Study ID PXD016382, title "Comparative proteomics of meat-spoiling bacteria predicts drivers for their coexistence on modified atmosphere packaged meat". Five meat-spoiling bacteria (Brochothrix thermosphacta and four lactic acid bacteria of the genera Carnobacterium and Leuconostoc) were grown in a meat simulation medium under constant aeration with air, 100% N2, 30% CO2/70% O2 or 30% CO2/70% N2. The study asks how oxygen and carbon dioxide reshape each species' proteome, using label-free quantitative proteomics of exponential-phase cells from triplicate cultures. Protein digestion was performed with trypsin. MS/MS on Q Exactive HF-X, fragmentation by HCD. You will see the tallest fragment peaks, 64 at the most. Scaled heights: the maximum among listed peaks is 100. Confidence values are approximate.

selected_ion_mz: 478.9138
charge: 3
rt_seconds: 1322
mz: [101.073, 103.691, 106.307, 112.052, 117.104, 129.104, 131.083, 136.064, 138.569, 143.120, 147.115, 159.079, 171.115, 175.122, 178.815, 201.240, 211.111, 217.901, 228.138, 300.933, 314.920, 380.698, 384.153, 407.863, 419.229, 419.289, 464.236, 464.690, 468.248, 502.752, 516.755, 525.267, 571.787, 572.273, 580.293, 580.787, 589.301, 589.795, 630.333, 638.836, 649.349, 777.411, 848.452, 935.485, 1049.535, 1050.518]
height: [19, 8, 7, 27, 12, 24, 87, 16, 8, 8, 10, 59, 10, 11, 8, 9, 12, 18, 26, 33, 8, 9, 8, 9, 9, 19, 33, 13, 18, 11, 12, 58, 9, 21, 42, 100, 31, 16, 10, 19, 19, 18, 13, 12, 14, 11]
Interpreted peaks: [(175.122, "y1 +R"), (464.236, "y4 +SAM"), (649.349, "y5 +K(cam)"), (777.411, "y6 +Q"), (848.452, "y7 +A"), (935.485, "y8 +S"), (468.248, "y8^2"), (1049.535, "y9 +N"), (525.267, "y9^2"), (589.301, "y10^2 +Q"), (638.836, "y11^2 +V"), (159.079, "b2 +SA"), (380.698, "y6-NH3^2"), (516.755, "y9-NH3^2"), (580.293, "y10-H2O^2"), (580.787, "y10-NH3^2"), (131.083, "a2"), (143.120, "internal-AV-CO"), (171.115, "internal-AV"), (228.138, "internal-VQ"), (101.073, "imm Q")]
Leading candidate: SAVQNSAQK(cam)SAMR
How sure: 90%
PTMs: carbamidomethylation on K9; Calculated monoisotopic mass: 1433.7045 Da; Share of listed intensity explained: 65%; Backbone bonds with an ion: 9 of 12; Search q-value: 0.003; Organism: Carnobacterium divergens; Observed mass: 1433.720 Da; Order taken from the database: S1-A2, S10-M12